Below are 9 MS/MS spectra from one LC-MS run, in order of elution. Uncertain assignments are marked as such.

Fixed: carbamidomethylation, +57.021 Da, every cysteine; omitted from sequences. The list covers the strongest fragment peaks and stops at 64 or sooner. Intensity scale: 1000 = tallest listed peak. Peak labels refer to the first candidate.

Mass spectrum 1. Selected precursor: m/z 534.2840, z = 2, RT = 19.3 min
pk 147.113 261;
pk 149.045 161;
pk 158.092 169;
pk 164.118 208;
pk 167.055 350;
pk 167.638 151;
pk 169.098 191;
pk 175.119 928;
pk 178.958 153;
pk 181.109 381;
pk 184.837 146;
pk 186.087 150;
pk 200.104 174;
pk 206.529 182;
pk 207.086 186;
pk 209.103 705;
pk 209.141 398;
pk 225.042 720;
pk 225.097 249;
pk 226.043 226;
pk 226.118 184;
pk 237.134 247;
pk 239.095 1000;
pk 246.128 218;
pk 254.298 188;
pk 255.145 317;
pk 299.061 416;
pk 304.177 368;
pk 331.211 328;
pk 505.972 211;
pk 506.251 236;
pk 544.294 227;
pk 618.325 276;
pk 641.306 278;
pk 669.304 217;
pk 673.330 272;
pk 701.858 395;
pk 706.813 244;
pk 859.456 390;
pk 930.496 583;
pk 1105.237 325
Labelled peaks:
  158.092 y1-NH3+
  175.119 y1+
  181.109 a2+
  209.103 b2+
  304.177 b3-H2O+
  331.211 y3+
  618.325 y6+
  859.456 y8+
  930.496 y9+
Putative peptide: HALQATDVGR
Assignment confidence: 80%

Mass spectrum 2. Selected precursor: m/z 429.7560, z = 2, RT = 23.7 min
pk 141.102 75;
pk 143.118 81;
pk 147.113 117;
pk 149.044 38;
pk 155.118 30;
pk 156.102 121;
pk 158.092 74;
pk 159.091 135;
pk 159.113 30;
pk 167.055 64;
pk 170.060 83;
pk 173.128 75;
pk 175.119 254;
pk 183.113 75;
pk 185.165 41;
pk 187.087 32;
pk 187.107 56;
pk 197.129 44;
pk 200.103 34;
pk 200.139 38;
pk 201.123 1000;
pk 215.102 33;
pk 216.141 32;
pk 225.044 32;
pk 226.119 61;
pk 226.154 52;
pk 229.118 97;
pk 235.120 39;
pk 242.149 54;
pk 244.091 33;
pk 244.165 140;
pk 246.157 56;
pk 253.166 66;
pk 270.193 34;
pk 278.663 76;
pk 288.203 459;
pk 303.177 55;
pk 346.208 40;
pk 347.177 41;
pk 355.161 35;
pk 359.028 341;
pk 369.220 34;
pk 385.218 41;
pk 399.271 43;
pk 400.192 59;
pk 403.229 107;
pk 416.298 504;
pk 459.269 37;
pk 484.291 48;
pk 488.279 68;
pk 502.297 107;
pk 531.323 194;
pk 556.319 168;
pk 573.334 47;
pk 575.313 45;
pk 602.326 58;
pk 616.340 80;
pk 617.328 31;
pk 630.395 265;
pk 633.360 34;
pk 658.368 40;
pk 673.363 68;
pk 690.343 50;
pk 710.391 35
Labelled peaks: none
Putative peptide: no peptide assigned

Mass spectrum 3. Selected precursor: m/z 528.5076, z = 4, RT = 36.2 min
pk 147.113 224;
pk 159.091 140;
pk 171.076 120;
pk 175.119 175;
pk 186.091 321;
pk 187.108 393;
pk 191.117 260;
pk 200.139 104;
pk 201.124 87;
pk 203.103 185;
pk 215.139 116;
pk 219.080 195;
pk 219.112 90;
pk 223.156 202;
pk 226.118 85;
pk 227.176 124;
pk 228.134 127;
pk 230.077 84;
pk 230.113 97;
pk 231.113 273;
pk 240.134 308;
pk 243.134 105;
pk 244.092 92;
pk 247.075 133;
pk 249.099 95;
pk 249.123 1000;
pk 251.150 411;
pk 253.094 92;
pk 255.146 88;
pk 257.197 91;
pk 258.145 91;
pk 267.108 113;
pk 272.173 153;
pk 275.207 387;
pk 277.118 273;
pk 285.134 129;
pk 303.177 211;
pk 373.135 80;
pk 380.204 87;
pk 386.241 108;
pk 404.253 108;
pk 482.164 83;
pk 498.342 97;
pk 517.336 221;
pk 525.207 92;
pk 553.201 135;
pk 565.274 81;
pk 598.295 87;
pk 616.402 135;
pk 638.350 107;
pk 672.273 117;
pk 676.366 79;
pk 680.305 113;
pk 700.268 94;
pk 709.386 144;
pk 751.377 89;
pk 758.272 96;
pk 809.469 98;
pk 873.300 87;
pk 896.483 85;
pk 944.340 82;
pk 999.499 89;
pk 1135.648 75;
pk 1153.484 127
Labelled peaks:
  147.113 y1+
  249.123 a2+
  257.197 y2-H2O+
  275.207 y2+
  277.118 b2+
  386.241 y3-H2O+
  404.253 y3+
  482.164 internal-DNDH
  517.336 y4+
  616.402 y5+
  751.377 y12++
  1135.648 y9+
Putative peptide: FEFADNDHFEDKVLEKK
Assignment confidence: 99%
Modified residues: none
Chemical formula: C96H139N23O31
Intensity explained: 28%
Residues the ladder does not order: F1-E2, F3-D5, N6-H8, F9-K12

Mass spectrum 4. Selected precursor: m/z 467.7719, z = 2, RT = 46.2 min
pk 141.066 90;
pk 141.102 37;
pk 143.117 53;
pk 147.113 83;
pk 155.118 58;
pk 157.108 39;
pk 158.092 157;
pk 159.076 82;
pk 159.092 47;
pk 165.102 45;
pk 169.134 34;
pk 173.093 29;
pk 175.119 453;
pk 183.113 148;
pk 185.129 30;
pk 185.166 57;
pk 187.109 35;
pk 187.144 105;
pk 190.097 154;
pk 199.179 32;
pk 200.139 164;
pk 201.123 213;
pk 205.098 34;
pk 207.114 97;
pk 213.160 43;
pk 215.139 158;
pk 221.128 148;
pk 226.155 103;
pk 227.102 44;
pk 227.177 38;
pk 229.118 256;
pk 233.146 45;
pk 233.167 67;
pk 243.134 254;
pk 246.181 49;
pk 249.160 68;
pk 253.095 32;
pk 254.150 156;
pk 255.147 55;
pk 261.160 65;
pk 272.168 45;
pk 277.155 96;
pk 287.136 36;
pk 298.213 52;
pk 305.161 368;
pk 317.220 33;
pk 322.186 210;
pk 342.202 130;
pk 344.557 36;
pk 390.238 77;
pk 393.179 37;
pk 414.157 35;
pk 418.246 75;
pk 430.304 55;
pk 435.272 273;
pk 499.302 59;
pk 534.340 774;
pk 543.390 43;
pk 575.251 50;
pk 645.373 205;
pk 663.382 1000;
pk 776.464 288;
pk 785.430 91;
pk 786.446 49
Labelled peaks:
  141.066 b2-H2O+
  157.108 y1-H2O+
  158.092 y1-NH3+
  159.076 b2+
  175.119 y1+
  185.166 internal-VI-CO
  187.144 internal-TI-CO
  201.123 internal-EV-CO
  213.160 internal-VI
  215.139 internal-TI
  229.118 internal-EV
  233.167 internal-IF-CO
  243.134 internal-IE
  254.150 b3-H2O+
  261.160 internal-IF
  305.161 y2-NH3+
  322.186 y2+
  342.202 internal-IEV
  418.246 y3-NH3+
  435.272 y3+
  534.340 y4+
  645.373 y5-H2O+
  663.382 y5+
  776.464 y6+
Putative peptide: GTIEVIFR
Assignment confidence: 98%
Modified residues: none
Chemical formula: C43H71N11O12
Intensity explained: 69%
Residues the ladder does not order: G1-T2

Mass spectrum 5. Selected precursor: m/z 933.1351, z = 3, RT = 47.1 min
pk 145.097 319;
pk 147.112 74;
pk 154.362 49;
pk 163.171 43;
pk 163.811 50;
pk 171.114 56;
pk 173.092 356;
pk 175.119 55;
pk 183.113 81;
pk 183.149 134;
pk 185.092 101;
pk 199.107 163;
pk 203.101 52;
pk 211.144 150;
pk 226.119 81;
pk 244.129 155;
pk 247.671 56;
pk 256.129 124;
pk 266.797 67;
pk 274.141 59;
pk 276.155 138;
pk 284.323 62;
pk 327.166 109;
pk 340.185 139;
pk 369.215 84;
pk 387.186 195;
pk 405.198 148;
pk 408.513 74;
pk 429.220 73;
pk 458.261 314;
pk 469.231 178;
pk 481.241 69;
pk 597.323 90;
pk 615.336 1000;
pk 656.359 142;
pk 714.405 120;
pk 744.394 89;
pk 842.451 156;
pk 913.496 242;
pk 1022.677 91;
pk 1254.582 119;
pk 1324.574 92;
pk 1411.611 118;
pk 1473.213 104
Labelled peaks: none
Putative peptide: not identified

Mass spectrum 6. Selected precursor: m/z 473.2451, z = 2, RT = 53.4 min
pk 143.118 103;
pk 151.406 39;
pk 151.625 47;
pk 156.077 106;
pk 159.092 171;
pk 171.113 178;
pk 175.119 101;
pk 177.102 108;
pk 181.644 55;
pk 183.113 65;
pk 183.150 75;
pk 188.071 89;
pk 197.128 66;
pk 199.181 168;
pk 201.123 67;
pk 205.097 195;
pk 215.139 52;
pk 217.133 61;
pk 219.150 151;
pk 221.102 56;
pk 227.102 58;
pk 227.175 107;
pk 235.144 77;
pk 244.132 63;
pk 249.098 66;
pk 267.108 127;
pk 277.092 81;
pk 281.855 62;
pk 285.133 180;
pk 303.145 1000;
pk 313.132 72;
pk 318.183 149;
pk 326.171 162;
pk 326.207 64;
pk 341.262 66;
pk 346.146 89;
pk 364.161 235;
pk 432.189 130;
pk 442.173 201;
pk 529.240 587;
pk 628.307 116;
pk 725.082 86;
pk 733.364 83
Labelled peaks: none
Putative peptide: no peptide assigned

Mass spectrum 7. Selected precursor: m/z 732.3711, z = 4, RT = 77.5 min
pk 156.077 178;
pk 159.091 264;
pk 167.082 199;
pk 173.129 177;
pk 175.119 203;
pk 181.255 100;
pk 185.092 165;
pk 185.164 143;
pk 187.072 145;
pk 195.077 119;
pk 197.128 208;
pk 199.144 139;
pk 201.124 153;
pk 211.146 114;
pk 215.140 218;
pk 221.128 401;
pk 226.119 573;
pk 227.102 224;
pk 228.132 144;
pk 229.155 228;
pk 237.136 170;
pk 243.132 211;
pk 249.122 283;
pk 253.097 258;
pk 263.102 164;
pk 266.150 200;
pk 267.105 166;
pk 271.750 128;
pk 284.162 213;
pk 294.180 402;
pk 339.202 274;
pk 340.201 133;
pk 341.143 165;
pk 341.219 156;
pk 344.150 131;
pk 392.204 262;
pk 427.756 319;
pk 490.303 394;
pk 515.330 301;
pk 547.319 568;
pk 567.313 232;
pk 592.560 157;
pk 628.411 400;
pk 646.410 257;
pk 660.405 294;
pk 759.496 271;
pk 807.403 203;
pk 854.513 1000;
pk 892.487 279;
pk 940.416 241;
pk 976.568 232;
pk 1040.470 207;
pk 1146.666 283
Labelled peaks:
  197.128 y3++
  294.180 y2+
  490.303 y4+
  547.319 y5+
  660.405 y6+
  1040.470 b9+
Putative peptide: [Gln->pyro-Glu]-QLHEESSFVSNPAPSVVVQTM[Oxidation]IGPVFK
Assignment confidence: 55%

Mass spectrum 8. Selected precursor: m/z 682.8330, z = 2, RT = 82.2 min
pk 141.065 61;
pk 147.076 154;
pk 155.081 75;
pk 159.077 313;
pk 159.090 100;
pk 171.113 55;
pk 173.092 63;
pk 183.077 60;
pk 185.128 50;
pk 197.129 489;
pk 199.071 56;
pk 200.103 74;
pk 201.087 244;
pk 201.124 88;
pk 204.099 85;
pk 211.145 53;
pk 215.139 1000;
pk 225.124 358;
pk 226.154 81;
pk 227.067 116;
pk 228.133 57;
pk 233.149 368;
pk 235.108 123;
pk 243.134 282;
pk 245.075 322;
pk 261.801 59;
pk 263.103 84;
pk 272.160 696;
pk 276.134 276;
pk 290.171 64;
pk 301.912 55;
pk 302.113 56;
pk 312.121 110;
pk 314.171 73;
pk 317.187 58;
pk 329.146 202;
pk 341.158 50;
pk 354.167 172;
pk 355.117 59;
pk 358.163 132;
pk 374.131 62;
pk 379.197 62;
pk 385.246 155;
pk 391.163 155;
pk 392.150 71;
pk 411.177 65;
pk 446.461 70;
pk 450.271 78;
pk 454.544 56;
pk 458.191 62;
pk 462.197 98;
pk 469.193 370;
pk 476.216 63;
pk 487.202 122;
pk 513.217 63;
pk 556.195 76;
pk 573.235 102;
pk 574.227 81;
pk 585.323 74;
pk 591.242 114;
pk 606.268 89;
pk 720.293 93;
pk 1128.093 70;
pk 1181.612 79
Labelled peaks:
  215.139 a2+
  225.124 b2-H2O+
  233.149 y2+
  243.134 b2+
  272.160 y3-H2O+
  290.171 y3+
  314.171 internal-AEI
  329.146 internal-QAE
  354.167 b3-H2O+
  358.163 internal-LED
  385.246 y4-H2O+
  391.163 internal-DFQ
  462.197 internal-DFQA
  469.193 b4-H2O+
  476.216 internal-FQAE
  487.202 b4+
  585.323 y6-H2O+
Putative peptide: ELEDFQAEIGTL
Assignment confidence: 80%

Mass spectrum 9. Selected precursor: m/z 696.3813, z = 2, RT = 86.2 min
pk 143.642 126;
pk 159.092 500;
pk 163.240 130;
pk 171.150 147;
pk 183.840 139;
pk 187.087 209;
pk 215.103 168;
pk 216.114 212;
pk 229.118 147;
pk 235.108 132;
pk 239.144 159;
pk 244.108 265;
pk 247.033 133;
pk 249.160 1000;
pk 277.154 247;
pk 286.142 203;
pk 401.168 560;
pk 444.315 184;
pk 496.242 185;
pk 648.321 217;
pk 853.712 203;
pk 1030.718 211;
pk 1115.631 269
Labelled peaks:
  159.092 immonium W
  249.160 a2+
  277.154 b2+
  286.142 internal-VDA
  401.168 internal-DVDA
  444.315 y4+
  1115.631 y10+
Putative peptide: YLGWVDVDALLK
Assignment confidence: 30%

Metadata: This one is from Madurella mycetomatis. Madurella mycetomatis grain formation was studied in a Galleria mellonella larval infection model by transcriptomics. Experimental condition: strain: MM55; material: mycelia; treatment: iron limitation; time: 7 days; medium: iron-deplete yeast nitrogen base with glucose and glutamine, pH 6.5; extract: SDS lysate, FASP tryptic digest. Proteins were digested with trypsin. Setup: Q Exactive, HCD.